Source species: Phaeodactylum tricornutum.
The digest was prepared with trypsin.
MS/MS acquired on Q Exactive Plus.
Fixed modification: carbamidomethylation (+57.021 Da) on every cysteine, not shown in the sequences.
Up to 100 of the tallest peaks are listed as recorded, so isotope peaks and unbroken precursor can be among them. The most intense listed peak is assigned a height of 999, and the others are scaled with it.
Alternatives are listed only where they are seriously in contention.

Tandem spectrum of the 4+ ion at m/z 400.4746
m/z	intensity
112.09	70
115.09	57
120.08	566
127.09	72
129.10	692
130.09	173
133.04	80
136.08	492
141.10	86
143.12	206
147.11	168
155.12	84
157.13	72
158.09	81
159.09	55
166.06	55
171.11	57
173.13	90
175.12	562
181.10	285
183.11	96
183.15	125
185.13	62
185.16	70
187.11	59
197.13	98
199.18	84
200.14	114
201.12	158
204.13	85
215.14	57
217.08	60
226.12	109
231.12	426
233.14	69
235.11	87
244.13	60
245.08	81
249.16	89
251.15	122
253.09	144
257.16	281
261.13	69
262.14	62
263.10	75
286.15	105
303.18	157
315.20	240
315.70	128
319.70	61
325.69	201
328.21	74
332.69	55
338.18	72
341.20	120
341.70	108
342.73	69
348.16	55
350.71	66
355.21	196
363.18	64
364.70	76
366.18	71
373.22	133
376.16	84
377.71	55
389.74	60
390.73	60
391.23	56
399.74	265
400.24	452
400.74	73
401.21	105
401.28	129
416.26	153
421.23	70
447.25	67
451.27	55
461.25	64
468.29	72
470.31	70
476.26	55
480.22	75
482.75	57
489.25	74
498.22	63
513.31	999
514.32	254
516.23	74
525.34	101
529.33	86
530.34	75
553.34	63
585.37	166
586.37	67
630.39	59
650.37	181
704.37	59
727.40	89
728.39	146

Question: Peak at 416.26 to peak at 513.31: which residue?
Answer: That is a gap of 97.05, so it matches proline (P) (residue mass 97.05).

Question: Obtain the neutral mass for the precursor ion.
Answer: Taking the proton mass 1.00728 off the m/z and then multiplying by 4 gives 1597.869 Da.

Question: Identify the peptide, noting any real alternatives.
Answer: NLHDILDKHPIQR, 0.99

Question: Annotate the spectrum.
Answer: y1 = 175.12; y2 = 303.18; y3 = 416.26; y4 = 513.31; y4++ = 257.16; y5 = 650.37; y5++ = 325.69; y6++ = 389.74; y7++ = 447.25; b4 = 480.22; y1-NH3 = 158.09; y2-NH3 = 286.15; b3-NH3 = 348.16; b12-NH3++ = 704.37; a2 = 200.14; internal LHD = 366.18; internal HPIQ = 476.26; imm R-NH3 = 112.09; y4 isotope = 514.32

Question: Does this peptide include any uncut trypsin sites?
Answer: No cut occurred after K8, so the count is 1.

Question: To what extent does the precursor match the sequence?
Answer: The m/z calculates to 400.4745, so the error is +0.3 ppm.

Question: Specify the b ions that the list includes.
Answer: b4.